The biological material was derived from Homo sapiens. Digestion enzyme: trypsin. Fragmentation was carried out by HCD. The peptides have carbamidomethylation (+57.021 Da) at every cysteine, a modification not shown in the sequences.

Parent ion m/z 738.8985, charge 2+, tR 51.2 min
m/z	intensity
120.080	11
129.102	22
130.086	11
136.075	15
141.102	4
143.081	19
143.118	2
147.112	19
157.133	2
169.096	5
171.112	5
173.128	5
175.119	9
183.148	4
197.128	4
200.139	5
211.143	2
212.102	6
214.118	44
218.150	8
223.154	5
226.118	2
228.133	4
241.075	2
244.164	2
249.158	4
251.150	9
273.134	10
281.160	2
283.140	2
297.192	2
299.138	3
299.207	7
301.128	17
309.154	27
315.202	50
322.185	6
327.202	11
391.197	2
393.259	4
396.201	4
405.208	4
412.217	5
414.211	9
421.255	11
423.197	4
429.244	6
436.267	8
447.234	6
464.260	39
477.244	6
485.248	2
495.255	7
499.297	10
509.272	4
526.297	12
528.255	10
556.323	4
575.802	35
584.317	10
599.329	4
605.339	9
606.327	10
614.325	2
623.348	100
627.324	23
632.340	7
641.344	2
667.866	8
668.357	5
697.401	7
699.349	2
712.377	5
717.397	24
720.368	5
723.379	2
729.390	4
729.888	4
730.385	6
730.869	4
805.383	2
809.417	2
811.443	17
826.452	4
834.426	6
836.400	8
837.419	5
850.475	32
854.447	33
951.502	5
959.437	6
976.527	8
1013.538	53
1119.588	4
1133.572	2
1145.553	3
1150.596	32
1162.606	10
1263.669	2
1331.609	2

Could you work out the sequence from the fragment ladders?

The 2+ precursor at m/z 738.8985 corresponds to a neutral mass of 1475.782 Da.

In the y series, reading runs from the C-terminus and begins at water plus a proton (19.018):
y1 147.112: +128.094 = K
y2 218.150: +71.038 = A
y3 315.202: +97.052 = P
y4 429.244: +114.042 = N
y5 526.297: +97.053 = P
y6 623.348: +97.051 = P
y8 850.475: +227.127 = a gap that may be A + R, or L/I + N, or Q + V (this step gives no order)
y9 1013.538: +163.063 = Y
y10 1150.596: +137.058 = H
From the last y ion up to MH+: 326.19 = unidentified residues

b ions, from the N-terminus, starting at a proton (1.007):
b 143.081: +142.074 = a gap consistent with A + A
b 214.118: +71.037 = A
b 327.202: +113.084 = L/I
b 464.260: +137.058 = H
b 627.324: +163.064 = Y
b 854.447: +227.123 = a gap that may be A + R, or L/I + N, or Q + V (this step gives no order)
b 951.502: +97.055 = P
b 1162.606: +211.104 = a gap that may be N + P (this step gives no order)
From the final b ion to the whole peptide (MH+ minus water): 296.17 = unidentified residues

These singly charged ions give only part of the sequence: [142.074 Da]ALHY[227.123 Da]PPNPAK. Read L as L or I.

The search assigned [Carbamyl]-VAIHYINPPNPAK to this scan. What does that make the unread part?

[Carbamyl]-V weighs 142.074, for the gap of 142.074.
IN weighs 227.127, for the gap of 227.123.
The peptide's calculated mass is 1475.788 Da.

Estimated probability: 0.99
Matched peaks: y1-H2O 129.102, y1-NH3 130.086, imm(Y) 136.075, internal PA-CO 141.102, b1 143.081, y1 147.112, internal PA 169.096, y2-H2O 200.139, internal NP 212.102, b2 214.118, y2 218.150, internal IH-CO 223.154, internal IN 228.133, internal IH 251.150, internal HY-CO 273.134, internal NPA 283.140, y3-H2O 297.192, a3 299.207, internal HY 301.128, internal NPP 309.154, y3 315.202, internal AIH 322.185, b3 327.202, internal YIN 391.197, y4-NH3 412.217, internal IHY 414.211, internal NPPN 423.197, y4 429.244, a4 436.267, b4 464.260, internal PPNPA 477.244, internal AIHY 485.248, y5-NH3 509.272, y5 526.297, internal HYIN 528.255, y10^2+ 575.802, a5 599.329, y6-NH3 606.327, y6 623.348, b5 627.324, y11^2+ 632.340, y12^2+ 667.866, y7-NH3 720.368, parent-H2O^2+ 729.888, parent-NH3^2+ 730.385, a7 826.452, b7-NH3 837.419, y8 850.475, b7 854.447, b8 951.502, y9 1013.538, y10-NH3 1133.572, y10 1150.596, b10 1162.606